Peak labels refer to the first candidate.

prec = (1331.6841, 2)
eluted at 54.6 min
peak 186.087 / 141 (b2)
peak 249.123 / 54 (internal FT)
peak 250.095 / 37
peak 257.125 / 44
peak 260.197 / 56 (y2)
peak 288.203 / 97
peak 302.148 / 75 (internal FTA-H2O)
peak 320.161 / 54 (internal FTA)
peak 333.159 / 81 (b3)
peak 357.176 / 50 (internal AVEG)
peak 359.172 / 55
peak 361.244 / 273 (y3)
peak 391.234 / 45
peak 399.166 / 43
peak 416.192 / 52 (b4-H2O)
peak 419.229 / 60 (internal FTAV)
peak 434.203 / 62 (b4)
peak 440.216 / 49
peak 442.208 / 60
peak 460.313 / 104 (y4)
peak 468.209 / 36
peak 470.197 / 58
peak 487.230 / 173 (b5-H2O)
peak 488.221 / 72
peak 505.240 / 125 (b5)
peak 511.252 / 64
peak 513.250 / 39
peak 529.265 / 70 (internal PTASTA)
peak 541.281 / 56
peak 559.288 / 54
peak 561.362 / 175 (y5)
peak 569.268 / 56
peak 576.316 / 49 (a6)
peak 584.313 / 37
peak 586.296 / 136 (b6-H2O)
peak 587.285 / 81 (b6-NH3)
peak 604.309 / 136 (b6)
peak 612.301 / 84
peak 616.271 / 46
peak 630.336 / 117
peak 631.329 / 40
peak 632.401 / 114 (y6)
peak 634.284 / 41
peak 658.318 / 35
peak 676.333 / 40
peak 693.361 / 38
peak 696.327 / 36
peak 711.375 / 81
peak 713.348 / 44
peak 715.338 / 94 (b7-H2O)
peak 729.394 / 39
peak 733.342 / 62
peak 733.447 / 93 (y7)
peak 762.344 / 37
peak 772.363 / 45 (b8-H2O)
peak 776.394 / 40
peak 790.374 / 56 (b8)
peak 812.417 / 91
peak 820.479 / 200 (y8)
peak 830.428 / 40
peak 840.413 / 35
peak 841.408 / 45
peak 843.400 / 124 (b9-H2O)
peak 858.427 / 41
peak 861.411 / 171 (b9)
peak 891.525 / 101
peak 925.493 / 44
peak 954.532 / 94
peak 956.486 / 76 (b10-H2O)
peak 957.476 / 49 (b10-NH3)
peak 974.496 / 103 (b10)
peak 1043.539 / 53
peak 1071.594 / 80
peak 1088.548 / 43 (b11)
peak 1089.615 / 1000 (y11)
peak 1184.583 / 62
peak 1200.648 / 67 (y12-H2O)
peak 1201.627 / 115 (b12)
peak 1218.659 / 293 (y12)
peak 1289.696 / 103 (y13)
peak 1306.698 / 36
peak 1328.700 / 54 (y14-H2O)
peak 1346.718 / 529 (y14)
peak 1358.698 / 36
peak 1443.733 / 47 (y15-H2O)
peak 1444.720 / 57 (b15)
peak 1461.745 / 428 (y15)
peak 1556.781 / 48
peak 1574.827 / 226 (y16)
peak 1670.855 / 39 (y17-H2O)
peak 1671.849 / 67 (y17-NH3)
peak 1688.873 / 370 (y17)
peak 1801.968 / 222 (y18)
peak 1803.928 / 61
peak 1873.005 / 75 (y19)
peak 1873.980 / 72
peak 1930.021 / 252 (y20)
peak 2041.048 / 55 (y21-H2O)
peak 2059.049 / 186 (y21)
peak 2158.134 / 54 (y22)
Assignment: GQFTAVEGALNLDGAEPTASTATVTIK (prob. 0.99)
Modifications: none
Chemical formula: C115H188N30O42
Monoisotopic mass: 2661.3497 Da
Matched intensity: 74%
Source protein: Lipid/polyisoprenoid-binding YceI-like domain-containing protein (FRAAL1996, Q0RP88)
Protein positions: 37-63
Organism: Frankia alni
Residues the ladder does not order: G1-Q2, P17-A19, I26-K27

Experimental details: Sample source (organism): Frankia alni ACN14a. Sample conditions: strain: ACN14a. Proteins were digested with trypsin. Data were collected on Q Exactive.